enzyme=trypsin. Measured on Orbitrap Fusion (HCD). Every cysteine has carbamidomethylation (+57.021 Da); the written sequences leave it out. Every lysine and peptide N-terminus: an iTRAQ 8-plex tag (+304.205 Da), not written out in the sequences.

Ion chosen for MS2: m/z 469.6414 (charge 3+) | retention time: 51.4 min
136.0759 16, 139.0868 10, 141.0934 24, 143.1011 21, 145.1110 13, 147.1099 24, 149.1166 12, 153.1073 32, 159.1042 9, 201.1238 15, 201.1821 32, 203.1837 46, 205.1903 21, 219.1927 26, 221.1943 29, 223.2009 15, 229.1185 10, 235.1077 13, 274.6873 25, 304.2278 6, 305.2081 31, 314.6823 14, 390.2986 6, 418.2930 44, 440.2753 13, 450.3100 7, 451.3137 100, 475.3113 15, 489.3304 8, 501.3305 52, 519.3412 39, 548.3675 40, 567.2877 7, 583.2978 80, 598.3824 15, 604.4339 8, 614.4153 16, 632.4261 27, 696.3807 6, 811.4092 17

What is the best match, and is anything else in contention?
1) LTLLNPK (95%)

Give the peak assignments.
274.6873 y2++
305.2081 whole tag
390.2986 a1+
418.2930 b1+
451.3137 y1+
501.3305 b2-H2O+
519.3412 b2+
548.3675 y2+
604.4339 a3+
614.4153 b3-H2O+
632.4261 b3+

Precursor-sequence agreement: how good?
A theoretical m/z of 469.6445 puts the error at -6.7 ppm.

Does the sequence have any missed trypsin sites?
Missed cleavages: none.

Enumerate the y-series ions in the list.
y1 and y2.

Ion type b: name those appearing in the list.
b1, b2 and b3.